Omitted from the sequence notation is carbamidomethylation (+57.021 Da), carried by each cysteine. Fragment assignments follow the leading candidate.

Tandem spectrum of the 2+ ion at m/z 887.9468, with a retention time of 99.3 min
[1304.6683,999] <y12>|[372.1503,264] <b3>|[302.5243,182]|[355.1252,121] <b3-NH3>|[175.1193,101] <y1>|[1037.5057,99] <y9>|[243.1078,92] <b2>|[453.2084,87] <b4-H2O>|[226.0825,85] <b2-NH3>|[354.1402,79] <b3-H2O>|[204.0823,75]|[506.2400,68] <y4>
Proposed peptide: QNEVPAVAVVFDEAMR, 0.90
Modifications: none
Calculated monoisotopic mass: 1773.8720 Da
Explained intensity: 89%
Bond coverage: 6 of 15
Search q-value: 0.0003
Measured neutral mass: 1773.879 Da

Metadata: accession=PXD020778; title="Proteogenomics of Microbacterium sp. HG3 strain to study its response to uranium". Sampled organism(s): Microbacterium sp. Conditions of this sample: strain: HG3. Protein cleavage by trypsin. For these measurements the instrument was Q Exactive HF.